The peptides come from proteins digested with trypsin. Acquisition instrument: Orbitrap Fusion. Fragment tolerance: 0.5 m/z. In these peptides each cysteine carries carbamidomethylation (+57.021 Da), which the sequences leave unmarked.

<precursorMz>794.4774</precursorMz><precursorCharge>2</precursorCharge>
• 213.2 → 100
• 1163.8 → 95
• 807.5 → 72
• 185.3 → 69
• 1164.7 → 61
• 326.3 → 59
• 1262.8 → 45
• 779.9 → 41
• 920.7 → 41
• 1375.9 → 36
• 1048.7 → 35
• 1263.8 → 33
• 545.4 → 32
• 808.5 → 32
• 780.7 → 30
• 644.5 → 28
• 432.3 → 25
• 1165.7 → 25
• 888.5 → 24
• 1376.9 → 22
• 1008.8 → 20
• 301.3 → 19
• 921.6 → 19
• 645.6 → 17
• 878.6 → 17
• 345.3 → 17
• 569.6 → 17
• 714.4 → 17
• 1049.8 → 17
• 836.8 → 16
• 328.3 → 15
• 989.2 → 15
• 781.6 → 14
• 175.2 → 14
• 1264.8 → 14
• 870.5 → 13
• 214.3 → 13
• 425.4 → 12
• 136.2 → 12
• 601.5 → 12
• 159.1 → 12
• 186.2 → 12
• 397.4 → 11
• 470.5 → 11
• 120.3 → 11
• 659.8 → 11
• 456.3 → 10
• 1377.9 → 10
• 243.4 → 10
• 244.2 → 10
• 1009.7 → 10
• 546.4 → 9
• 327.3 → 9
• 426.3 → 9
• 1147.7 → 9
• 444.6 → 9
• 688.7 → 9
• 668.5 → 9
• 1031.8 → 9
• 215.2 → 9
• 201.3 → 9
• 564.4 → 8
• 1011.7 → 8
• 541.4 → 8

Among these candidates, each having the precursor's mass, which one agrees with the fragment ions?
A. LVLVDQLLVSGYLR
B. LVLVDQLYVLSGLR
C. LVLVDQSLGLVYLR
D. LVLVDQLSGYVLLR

The peptide is LVLVDQLYVLSGLR (B). b and y ions with a match: 13 for A, 17 for B, 11 for C and 13 for D.

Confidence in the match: 0.99
Assignments: 175.2 y1, 345.3 y3, 432.3 y4, 545.4 y5, 644.5 y6, 807.5 y7, 920.7 y8, 1048.7 y9, 1163.8 y10, 1262.8 y11, 1375.9 y12, 688.7 y12^2+, 213.2 b2, 326.3 b3, 425.4 b4, 668.5 b6, 781.6 b7, 328.3 y3-17, 185.3 a2, 397.4 a4, 136.2 immonium Y, 546.4 y5 M+1, 808.5 y7 M+1, 921.6 y8 M+1, 1049.8 y9 M+1, 1164.7 y10 M+1, 1263.8 y11 M+1, 1376.9 y12 M+1